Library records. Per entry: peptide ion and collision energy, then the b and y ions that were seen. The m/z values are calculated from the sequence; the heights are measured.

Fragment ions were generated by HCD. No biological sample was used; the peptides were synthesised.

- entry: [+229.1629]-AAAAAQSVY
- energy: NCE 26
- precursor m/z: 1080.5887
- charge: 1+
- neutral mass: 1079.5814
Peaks
899.515/100 "b8";
800.446/88 "b7";
780.389/3 "y8";
713.414/93 "b6";
585.356/65 "b5";
514.319/54 "b4";
443.282/33 "b3";
372.244/18 "b2";
301.207/11 "b1"

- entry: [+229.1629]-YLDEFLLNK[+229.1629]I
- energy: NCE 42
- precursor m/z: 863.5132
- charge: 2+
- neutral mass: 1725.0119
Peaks
1237.667/8 "b8";
1220.709/4 "y8";
1123.624/14 "b7";
1105.682/8 "y7";
1010.540/40 "b6";
976.639/8 "y6";
897.456/66 "b5";
829.571/16 "y5";
750.387/74 "b4";
716.487/24 "y4";
621.345/100 "b3";
603.403/37 "y3";
506.318/24 "b2";
489.360/29 "y2";
393.234/76 "b1"

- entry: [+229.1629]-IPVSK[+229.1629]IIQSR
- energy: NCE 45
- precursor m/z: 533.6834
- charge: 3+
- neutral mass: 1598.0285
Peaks
1256.789/12 "y9";
1159.736/4 "y8";
1060.668/10 "y7";
973.636/2 "y6";
712.966/2 "b9++";
669.450/2 "b8++";
628.898/100 "y9++";
626.407/5 "b4";
616.378/13 "y5";
605.420/5 "b7++";
580.372/10 "y8++";
548.878/20 "b6++";
539.375/8 "b3";
530.837/13 "y7++";
503.294/17 "y4";
492.336/51 "b5++";
487.321/3 "y6++";
440.307/3 "b2";
390.210/11 "y3";
343.254/92 "b1";
262.151/11 "y2";
175.119/50 "y1"

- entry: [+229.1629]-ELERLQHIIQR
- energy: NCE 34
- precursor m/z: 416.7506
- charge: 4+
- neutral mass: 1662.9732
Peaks
998.583/2 "b6";
666.405/2 "y5";
653.391/2 "y10++";
624.867/4 "b8++";
601.339/2 "b3";
568.325/54 "b7++";
529.346/16 "y4";
499.795/47 "b6++";
472.297/3 "b2";
454.277/1 "y7++";
435.766/4 "b5++";
416.262/100 "y3";
379.224/11 "b4++";
359.213/5 "b1";
333.706/2 "y5++";
303.178/19 "y2";
265.176/2 "y4++";
175.119/14 "y1"

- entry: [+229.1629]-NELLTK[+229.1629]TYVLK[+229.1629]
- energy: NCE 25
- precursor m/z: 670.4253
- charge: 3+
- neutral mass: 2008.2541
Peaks
852.539/37 "y5";
833.531/25 "y10++";
817.500/50 "b10++";
800.472/6 "b5";
769.010/80 "y9++";
760.958/84 "b9++";
751.492/44 "y4";
712.468/45 "y8++";
711.424/99 "b8++";
699.424/23 "b4";
655.926/41 "y7++";
629.892/81 "b7++";
605.402/18 "y6++";
588.428/63 "y3";
586.340/24 "b3";
579.368/100 "b6++";
489.360/61 "y2";
473.256/47 "b2";
376.276/47 "y1";
344.213/20 "b1"

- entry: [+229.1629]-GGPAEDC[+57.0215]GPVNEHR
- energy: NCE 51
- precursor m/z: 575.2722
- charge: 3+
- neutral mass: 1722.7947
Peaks
973.425/1 "b8";
968.437/1 "y8";
916.403/2 "b7";
808.406/5 "y7";
756.373/15 "b6";
751.385/7 "y6";
654.332/9 "y5";
641.346/16 "b5";
555.263/15 "y4";
512.303/50 "b4";
441.266/11 "b3";
441.220/2 "y3";
344.213/100 "b2";
312.178/25 "y2";
287.192/15 "b1";
175.119/36 "y1"

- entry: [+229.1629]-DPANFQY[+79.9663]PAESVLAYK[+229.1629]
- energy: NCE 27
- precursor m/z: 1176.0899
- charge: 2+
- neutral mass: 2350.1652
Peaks
1975.904/3 "b15";
1838.893/3 "y13";
1812.841/4 "b14";
1741.804/4 "b13";
1449.723/7 "y10";
1442.619/5 "b10";
1313.577/2 "b9";
1206.693/33 "y9";
1145.487/31 "b7";
1038.603/3 "y7";
1003.995/25 "y15++";
909.561/10 "y6";
902.457/15 "b6";
822.529/4 "y5";
774.398/13 "b5";
723.460/15 "y4";
627.330/17 "b4";
610.376/21 "y3";
539.339/24 "y2";
513.287/14 "b3";
442.250/2 "b2";
376.276/30 "y1";
345.197/100 "b1"

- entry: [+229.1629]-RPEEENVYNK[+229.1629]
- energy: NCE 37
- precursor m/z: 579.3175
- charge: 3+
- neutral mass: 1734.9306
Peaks
1360.669/4 "b9";
1246.627/3 "b8";
1124.578/5 "y7";
1083.563/12 "b7";
995.536/5 "y6";
984.495/35 "b6";
870.452/9 "b5";
866.493/9 "y5";
752.450/18 "y4";
741.409/5 "b4";
680.838/11 "b9++";
653.382/97 "y3";
623.817/15 "b8++";
542.285/39 "b7++";
492.751/100 "b6++";
490.319/86 "y2";
435.730/31 "b5++";
386.271/10 "b1";
376.276/38 "y1";
371.208/10 "b4++";
327.195/5 "y3++";
306.687/9 "b3++";
193.639/5 "b1++"

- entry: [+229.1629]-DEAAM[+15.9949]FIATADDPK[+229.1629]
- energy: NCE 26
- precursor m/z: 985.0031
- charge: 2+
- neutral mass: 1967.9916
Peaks
1496.678/9 "b12";
1381.651/3 "b11";
1094.539/2 "b8";
1059.588/2 "y8";
1023.502/4 "b7";
946.504/5 "y7";
910.418/3 "b6";
875.467/3 "y6";
774.419/2 "y5";
763.349/2 "b5";
703.382/2 "y4";
616.314/3 "b4";
588.355/11 "y3";
545.277/3 "b3";
474.240/3 "b2";
473.328/100 "y2";
376.276/2 "y1";
345.197/4 "b1"

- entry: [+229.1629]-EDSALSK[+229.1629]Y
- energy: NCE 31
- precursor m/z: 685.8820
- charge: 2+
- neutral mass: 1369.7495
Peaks
1012.551/35 "y7";
897.524/90 "y6";
832.425/25 "b6";
810.492/16 "y5";
745.393/44 "b5";
739.455/23 "y4";
632.309/45 "b4";
626.371/44 "y3";
595.345/44 "b7++";
561.272/27 "b3";
539.339/19 "y2";
474.240/100 "b2";
359.213/27 "b1"

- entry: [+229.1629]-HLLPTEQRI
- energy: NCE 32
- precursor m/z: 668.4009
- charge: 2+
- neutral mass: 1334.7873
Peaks
1048.599/4 "b7";
969.573/43 "y8";
920.540/36 "b6";
856.489/51 "y7";
791.498/6 "b5";
743.405/73 "y6";
602.854/22 "b8++";
593.397/100 "b3";
524.803/4 "b7++";
480.313/83 "b2";
460.774/4 "b6++";
416.262/64 "y3";
367.229/86 "b1";
288.203/4 "y2"

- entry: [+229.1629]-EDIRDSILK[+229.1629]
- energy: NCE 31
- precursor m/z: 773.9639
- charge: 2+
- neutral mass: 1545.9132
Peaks
1188.715/3 "y8";
1171.652/8 "b8";
1073.688/18 "y7";
1058.568/2 "b7";
960.604/1 "y6";
945.484/1 "b6";
858.452/16 "b5";
804.503/7 "y5";
743.425/6 "b4";
689.476/17 "y4";
602.444/1 "y3";
594.861/14 "y8++";
587.324/1 "b3";
586.330/5 "b8++";
537.348/100 "y7++";
489.360/5 "y2";
480.806/3 "y6++";
474.240/18 "b2";
376.276/11 "y1";
359.213/3 "b1"

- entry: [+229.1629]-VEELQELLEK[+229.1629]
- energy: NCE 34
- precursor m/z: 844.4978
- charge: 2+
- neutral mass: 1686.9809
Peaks
1359.757/43 "y9";
1312.720/36 "b9";
1230.714/22 "y8";
1183.677/41 "b8";
1101.672/37 "y7";
1070.593/74 "b7";
988.588/40 "y6";
957.509/97 "b6";
860.529/42 "y5";
828.466/59 "b5";
731.486/50 "y4";
700.408/56 "b4";
618.402/59 "y3";
587.324/100 "b3";
505.318/62 "y2";
458.281/64 "b2";
376.276/97 "y1";
329.239/67 "b1"

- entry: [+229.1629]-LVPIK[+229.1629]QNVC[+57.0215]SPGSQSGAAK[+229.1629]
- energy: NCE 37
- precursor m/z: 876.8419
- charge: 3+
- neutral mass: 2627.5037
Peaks
1619.801/2 "y14";
1597.950/2 "b10";
1510.918/2 "b9";
1491.742/3 "y13";
1377.699/4 "y12";
1350.887/3 "b8";
1278.631/13 "y11";
1251.819/4 "b7";
1143.636/7 "y18++";
1137.776/2 "b6";
1127.125/2 "b18++";
1118.600/14 "y10";
1094.101/33 "y17++";
1091.606/2 "b17++";
1056.088/2 "b16++";
1045.575/2 "y16++";
1031.568/45 "y9";
1027.577/1 "b15++";
1009.717/3 "b5";
989.033/8 "y15++";
984.061/3 "b14++";
934.516/10 "y8";
920.032/4 "b13++";
877.494/26 "y7";
876.516/18 "b12++";
799.479/16 "b10++";
790.462/13 "y6";
755.963/23 "b9++";
675.947/20 "b8++";
662.403/35 "y5";
652.460/8 "b4";
626.413/45 "b7++";
575.371/27 "y4";
569.392/13 "b6++";
559.804/2 "y10++";
539.375/4 "b3";
518.350/11 "y3";
516.288/12 "y9++";
505.362/11 "b5++";
447.313/28 "y2";
442.323/90 "b2";
376.276/37 "y1";
343.254/100 "b1"